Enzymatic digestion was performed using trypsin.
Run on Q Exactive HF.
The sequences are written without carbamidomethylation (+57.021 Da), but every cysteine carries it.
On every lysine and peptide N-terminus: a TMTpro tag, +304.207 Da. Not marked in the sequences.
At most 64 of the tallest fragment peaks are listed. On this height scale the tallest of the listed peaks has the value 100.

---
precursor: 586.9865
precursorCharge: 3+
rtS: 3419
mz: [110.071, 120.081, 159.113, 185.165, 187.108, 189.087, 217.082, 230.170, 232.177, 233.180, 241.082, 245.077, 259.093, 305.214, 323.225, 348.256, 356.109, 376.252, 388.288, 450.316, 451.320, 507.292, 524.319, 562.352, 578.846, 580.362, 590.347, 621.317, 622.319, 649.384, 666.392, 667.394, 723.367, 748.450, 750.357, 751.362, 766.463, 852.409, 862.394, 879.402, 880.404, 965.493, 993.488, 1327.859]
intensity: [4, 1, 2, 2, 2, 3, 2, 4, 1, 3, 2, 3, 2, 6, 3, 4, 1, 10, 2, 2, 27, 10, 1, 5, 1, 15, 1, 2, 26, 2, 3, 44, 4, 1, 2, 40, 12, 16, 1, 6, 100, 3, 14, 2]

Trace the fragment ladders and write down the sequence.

The neutral mass of the precursor (m/z 586.9865, 3+) is 1757.938 Da.

Series: y; read from: C-terminus; start: water plus a proton (19.018):
y1 451.320: +432.302 = K(+304.21)
y2 580.362: +129.042 = E
y3 667.394: +87.032 = S
y4 766.463: +99.069 = V
From: last y ion; to: whole peptide (MH+); difference: 992.48 = an open gap

b series | from N-terminus | start H+ (1.007):
b1 376.252: +375.245 = A with the terminal +304.21
b2 507.292: +131.040 = M
b3 622.319: +115.027 = D
b4 751.362: +129.043 = E
b5 880.404: +129.042 = E
b6 993.488: +113.084 = L/I

The matched sequence, AMDEEIVSEK, has a theoretical mass of 1757.937 Da. The ladders do not distinguish L from I.

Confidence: very high
Explained peaks: int(VS-CO) (159.113), int(VS) (187.108), int(SE-CO) (189.087), int(SE) (217.082), int(EE-H2O) (241.082), int(DE) (245.077), int(EE) (259.093), intact tag (305.214), a1 (348.256), b1 (376.252), y1 (451.320), b2 (507.292), y2-H2O (562.352), y2 (580.362), b3 (622.319), y3-H2O (649.384), y3 (667.394), a4 (723.367), y4-H2O (748.450), b4 (751.362), y4 (766.463), a5 (852.409), b5-H2O (862.394), b5 (880.404), a6 (965.493), b6 (993.488)